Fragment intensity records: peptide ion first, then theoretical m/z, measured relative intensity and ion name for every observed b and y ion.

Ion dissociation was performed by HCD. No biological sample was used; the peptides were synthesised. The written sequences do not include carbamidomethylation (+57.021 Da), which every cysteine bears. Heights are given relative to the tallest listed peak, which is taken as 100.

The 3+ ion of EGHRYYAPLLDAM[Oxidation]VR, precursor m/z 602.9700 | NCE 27
175.119(3) y1,322.151(2) b5(2+),360.689(6) y6(2+),403.683(20) b6(2+),421.223(5) y3
439.201(74) b7(2+),465.758(97) y8(2+),480.231(3) b4,487.728(59) b8(2+),492.260(28) y4
501.276(8) y9(2+),544.270(48) b9(2+),600.812(12) b10(2+),607.287(84) y5,643.295(3) b5
658.325(9) b11(2+),693.844(2) b12(2+),720.371(95) y6,742.390(4) y12(2+),806.358(13) b6
810.919(1) y13(2+),833.455(25) y7,877.395(100) b7,930.508(47) y8,1001.545(6) y9
1087.532(16) b9

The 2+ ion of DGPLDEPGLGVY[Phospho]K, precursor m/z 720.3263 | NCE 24
147.113(5) y1,270.108(14) b3,383.193(13) b4,390.142(19) y2,489.211(2) y3
498.219(20) b5,546.232(19) y4,627.262(24) b6,634.302(77) y11(2+),659.316(2) y5
662.813(12) y12(2+),716.338(9) y6,813.391(100) y7,894.420(8) b9,942.433(28) y8
951.442(2) b10,1050.510(6) b11,1057.460(50) y9,1170.544(9) y10

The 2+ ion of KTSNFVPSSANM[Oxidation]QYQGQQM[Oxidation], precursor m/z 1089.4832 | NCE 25
166.053(1) y1,294.112(13) y2,317.182(1) b3,422.170(2) y3,431.225(2) b4
479.192(10) y4,578.293(4) b5,607.250(8) y5,677.362(100) b6,770.314(5) y6
774.414(3) b7,861.446(3) b8,898.372(3) y7,942.931(2) b17(2+),948.479(4) b9
1006.960(8) b18(2+),1019.516(5) b10,1045.408(2) y8,1133.559(2) b11,1159.451(2) y9
1280.594(2) b12,1408.653(2) b13,1501.605(19) y13,1571.716(1) b14

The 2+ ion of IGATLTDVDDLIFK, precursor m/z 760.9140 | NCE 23
147.113(11) y1,171.113(21) b2,242.150(32) b3,294.181(37) y2,343.198(63) b4
407.265(11) y3,456.282(53) b5,520.349(11) y4,557.329(16) b6,635.376(11) y5
640.343(16) y11(2+),672.356(11) b7,675.861(16) y12(2+),704.372(11) y13(2+),750.403(26) y6
771.425(5) b8,849.472(21) y7,964.499(42) y8,1065.546(100) y9,1178.630(32) y10
1227.647(5) b12,1279.678(21) y11,1407.737(11) y13

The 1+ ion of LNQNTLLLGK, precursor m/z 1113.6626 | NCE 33
147.113(4) y1,204.134(27) y2,228.134(16) b2,317.218(46) y3,356.193(39) b3
430.302(74) y4,470.236(24) b4,543.386(53) y5,571.283(74) b5,644.434(36) y6
684.367(100) b6,758.477(24) y7,797.452(48) b7,886.536(16) y8,910.536(17) b8
967.557(8) b9,1000.579(13) y9

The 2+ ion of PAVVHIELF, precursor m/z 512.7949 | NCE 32
166.086(89) y1,169.097(27) b2,252.650(14) b5(2+),268.166(15) b3,279.170(34) y2
309.192(16) b6(2+),367.234(7) b4,373.713(100) b7(2+),430.255(17) b8(2+),504.293(60) b5
617.377(22) b6,658.356(12) y5,746.420(60) b7,757.424(7) y6,856.493(13) y7
859.504(15) b8,927.530(7) y8